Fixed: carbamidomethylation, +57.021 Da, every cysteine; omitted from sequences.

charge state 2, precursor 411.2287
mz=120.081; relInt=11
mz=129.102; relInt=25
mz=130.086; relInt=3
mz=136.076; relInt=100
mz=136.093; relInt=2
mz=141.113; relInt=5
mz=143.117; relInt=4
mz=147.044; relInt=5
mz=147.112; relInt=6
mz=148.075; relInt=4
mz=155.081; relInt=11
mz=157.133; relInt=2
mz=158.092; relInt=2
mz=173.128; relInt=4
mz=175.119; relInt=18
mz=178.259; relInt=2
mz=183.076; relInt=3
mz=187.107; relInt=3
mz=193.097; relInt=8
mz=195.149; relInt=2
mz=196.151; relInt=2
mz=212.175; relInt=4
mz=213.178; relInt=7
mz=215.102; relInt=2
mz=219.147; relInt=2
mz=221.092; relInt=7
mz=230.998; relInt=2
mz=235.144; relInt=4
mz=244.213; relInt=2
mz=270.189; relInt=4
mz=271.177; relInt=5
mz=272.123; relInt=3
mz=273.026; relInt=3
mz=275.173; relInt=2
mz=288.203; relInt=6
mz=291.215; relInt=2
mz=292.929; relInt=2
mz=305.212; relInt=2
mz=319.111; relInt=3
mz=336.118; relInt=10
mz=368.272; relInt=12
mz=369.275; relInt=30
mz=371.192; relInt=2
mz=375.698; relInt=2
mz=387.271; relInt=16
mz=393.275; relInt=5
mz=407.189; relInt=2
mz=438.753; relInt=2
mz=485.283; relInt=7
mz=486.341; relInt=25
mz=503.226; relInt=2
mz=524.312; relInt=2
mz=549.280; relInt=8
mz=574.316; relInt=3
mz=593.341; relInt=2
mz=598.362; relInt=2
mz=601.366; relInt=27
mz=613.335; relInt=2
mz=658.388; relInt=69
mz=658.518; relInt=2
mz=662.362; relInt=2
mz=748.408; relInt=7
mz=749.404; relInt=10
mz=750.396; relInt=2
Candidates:
- YGDVVLR: 0.99
Modifications: none; Formula: C37H60N10O11; From protein: Transferrin receptor protein 2 (Tfr2, Q9JKX3); Protein's organism: Mus musculus; Precursor neutral mass: 820.443 Da; Residues whose order the peaks leave open: none
Matched peaks:
136.076,imm. Y
158.092,y1-NH3
175.119,y1
187.107,internal DV-CO
193.097,a2
215.102,internal DV
221.092,b2
271.177,y2-NH3
272.123,internal GDV
288.203,y2
336.118,b3
371.192,internal GDVV
387.271,y3
486.341,y4
601.366,y5
658.388,y6

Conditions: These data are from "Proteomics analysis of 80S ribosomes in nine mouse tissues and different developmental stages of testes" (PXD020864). The sample is from Mus musculus. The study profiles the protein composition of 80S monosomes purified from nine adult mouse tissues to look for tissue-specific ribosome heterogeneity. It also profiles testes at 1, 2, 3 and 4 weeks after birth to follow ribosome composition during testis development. The sample: material: liver; time: adult; extract: 80S ribosome (monosome) proteins. Protein digestion was performed with trypsin. The instrument in this experiment was Orbitrap Fusion Lumos; ions were fragmented by HCD.